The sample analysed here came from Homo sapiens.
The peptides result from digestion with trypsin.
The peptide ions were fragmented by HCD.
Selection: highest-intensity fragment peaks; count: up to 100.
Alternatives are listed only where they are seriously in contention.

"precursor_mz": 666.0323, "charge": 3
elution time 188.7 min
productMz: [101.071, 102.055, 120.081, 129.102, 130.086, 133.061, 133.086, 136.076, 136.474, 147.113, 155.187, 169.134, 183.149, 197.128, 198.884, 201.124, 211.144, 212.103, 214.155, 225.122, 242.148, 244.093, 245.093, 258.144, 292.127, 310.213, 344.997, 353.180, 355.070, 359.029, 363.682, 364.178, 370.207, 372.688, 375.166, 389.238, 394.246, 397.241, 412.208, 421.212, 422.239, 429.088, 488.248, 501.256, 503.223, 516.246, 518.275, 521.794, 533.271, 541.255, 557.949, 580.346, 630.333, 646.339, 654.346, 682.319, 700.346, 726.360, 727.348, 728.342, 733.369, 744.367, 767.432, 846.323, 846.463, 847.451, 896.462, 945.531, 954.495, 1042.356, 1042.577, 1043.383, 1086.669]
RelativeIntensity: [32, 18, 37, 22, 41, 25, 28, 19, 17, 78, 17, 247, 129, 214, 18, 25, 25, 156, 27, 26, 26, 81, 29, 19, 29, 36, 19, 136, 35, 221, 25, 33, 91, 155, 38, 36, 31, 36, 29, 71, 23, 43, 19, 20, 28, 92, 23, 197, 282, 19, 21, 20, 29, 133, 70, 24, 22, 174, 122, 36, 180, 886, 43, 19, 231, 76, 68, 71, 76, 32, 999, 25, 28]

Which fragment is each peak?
[(147.113, "y1 +K"), (389.238, "y3 +LE"), (518.275, "y4 +E"), (646.339, "y6 +GA"), (733.369, "y7 +S"), (846.463, "y8 +L"), (945.531, "y9 +V"), (1042.577, "y10 +P"), (521.794, "y10 2+"), (242.148, "b2 +QL"), (370.207, "b3 +Q"), (533.271, "b4 +Y"), (630.333, "b5 +P"), (744.367, "b6 +N"), (954.495, "b8 +PL"), (129.102, "y1-H2O"), (130.086, "y1-NH3"), (258.144, "y2-H2O"), (501.256, "y4-NH3"), (225.122, "b2-NH3"), (353.180, "b3-NH3"), (516.246, "b4-NH3"), (726.360, "b6-H2O"), (727.348, "b6-NH3"), (101.071, "a1"), (214.155, "a2"), (169.134, "internal PV-CO"), (183.149, "internal PL-CO"), (197.128, "internal PV"), (201.124, "internal LS"), (211.144, "internal PL"), (212.103, "internal PN"), (292.127, "internal QY"), (310.213, "internal LPV"), (375.166, "internal YPN"), (397.241, "internal PVLS"), (422.239, "internal PNPL"), (503.223, "internal QYPN"), (102.055, "Imm-E"), (136.076, "Imm-Y")]

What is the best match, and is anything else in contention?
QLQYPNPLPVLSGAELEK [0.99]

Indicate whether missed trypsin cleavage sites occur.
There are none.

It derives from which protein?
Vam6/Vps39-like protein (VPS39, Q96JC1), residues 394 to 411.

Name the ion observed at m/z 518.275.
m/z 518.275 is identified as y4, representing the last 4 residues (ELEK), charge 1+.